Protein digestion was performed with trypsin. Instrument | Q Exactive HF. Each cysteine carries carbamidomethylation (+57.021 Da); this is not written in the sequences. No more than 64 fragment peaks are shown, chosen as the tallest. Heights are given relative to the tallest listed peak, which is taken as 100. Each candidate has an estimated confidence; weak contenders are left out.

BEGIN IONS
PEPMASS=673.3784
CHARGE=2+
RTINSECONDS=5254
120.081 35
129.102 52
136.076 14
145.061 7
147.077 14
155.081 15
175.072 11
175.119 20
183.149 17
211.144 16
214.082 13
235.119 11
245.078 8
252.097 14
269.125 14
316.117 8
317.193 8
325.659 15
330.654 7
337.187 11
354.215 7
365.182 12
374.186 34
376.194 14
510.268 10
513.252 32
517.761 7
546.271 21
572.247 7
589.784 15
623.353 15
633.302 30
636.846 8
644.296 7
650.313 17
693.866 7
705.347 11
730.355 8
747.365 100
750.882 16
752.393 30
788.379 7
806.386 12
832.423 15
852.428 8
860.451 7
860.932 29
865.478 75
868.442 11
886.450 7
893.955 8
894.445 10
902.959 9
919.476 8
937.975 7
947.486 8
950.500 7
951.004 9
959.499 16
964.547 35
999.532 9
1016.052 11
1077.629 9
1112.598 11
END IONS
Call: NGPLVLEIATYR
Assignment confidence: confident
PTMs: none; Calculated mass: 1344.7402 Da; Error: +1.6 ppm; Bonds covered: 7 of 11; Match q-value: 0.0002; Order not fixed by the main ion series: N1-P3, A9-Y11
Interpreted peaks:
y1: 175.119
y4: 510.268
y5: 623.353
y6: 752.393
y7: 865.478
y8: 964.547
y9: 1077.629
b3: 269.125
b3-NH3: 252.097
b4-NH3: 365.182
Imm-Y: 136.076